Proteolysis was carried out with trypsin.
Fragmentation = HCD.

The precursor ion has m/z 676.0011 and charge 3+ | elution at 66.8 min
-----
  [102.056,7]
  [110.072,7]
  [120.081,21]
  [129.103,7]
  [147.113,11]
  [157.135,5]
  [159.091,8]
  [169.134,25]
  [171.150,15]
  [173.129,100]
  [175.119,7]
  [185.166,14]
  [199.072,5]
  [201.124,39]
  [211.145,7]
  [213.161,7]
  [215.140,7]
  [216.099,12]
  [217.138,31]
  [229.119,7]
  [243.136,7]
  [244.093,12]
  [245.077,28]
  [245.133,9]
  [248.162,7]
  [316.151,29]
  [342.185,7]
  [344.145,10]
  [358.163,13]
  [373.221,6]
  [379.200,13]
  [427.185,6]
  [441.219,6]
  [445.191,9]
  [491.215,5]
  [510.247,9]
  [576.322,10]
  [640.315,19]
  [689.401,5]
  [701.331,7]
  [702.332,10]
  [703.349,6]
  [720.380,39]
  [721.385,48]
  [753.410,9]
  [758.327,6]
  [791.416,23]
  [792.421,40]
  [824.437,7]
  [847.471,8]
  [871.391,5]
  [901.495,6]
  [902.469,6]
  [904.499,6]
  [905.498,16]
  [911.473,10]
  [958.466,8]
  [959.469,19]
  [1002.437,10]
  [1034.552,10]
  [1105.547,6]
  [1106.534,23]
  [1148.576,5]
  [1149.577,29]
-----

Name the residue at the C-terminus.
K (lysine).

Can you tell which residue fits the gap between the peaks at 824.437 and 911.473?
The gap comes to 87.036. The residue that fits is serine (S), residue mass 87.032.

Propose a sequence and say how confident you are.
1) IMTFQHDEISAIAQM[Oxidation]FK, probability 99%

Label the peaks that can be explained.
  217.138 a2
  120.081 immonium F
  640.315 y5
  147.113 y1
  911.473 y8
  1002.437 b8
  245.133 b2
  847.471 y8-CH4SO
  102.056 immonium E
  110.072 immonium H
  824.437 y7
  129.103 y1-H2O
  703.349 y12++
  441.219 y3
  689.401 y6-CH4SO
Probable second peptide in the scan: SLDELAPLMMTK/2 at m/z 674.85, with b2 201.124, y2 248.162, b3 316.151, y3 379.200, b4 445.191, y4 510.247, y6 720.380, y7 791.416, y8 904.499, y10 1148.576